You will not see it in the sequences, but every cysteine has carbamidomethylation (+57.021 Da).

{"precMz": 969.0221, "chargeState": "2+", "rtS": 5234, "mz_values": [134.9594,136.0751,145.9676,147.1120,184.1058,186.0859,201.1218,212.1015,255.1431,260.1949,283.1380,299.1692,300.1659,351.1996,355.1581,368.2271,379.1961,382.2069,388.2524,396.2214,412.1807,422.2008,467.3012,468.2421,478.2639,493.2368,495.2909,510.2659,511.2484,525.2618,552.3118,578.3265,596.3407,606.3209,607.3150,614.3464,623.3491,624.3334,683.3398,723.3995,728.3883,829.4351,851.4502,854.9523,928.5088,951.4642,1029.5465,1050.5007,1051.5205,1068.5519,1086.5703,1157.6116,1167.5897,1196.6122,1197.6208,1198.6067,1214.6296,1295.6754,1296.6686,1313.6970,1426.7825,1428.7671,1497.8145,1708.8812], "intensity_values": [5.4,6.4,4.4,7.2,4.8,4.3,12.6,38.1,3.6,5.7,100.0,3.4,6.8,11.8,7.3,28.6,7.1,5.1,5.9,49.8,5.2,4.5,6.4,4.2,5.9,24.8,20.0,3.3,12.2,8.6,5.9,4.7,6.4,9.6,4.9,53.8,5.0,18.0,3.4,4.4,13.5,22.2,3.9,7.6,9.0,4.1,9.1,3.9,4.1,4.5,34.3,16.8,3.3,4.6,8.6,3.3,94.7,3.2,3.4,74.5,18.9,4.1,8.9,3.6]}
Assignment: EVPNAIVGAGTVTNPEQLK
Est. probability: 0.99
Molecular formula: C84H141N23O29 | Calculated mass: 1936.0266 Da | Mass error: +1.6 ppm | Cleavages seen: 15 of 18 | Neutral mass: 1936.030 Da | Order not fixed by the main ion series: E1-V2, P3-N4, P15-E16
Interpreted peaks: 283.1380 [int PNA]; 1214.6296 [y12]; 1313.6970 [y13]; 614.3464 [y5]; 396.2214 [int PNAI]; 212.1015 [int PN]; 1086.5703 [y10]; 493.2368 [b5-H2O]; 829.4351 [y7]; 495.2909 [int PNAIV]; 1426.7825 [y14]; 624.3334 [b6]; 1157.6116 [y11]; 728.3883 [y6]; 201.1218 [a2]; 511.2484 [b5]; 606.3209 [b6-H2O]; 1029.5465 [y9]; 928.5088 [y8]; 1497.8145 [y15]; 854.9523 [y17^2+]; 355.1581 [int PEQ]; 147.1120 [y1]; 596.3407 [y5-H2O]; 552.3118 [int PNAIVG]; 388.2524 [y3]; 260.1949 [y2]; 382.2069 [int VPNA]; 184.1058 [int PN-CO]; 1196.6122 [y12-H2O]; 422.2008 [b4-H2O]; 1068.5519 [y10-H2O]; 723.3995 [b7]; 186.0859 [int NA]; 468.2421 [int PEQL]; 851.4502 [b9]; 299.1692 [int NAI]; 1296.6686 [y13-NH3]; 1295.6754 [y13-H2O]

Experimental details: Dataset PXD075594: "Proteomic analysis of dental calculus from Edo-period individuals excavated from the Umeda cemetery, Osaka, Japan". Sample details: organism: Homo sapiens; material: dental calculus (archaeological). The peptides come from proteins digested with trypsin. Setup: Q Exactive Plus, HCD.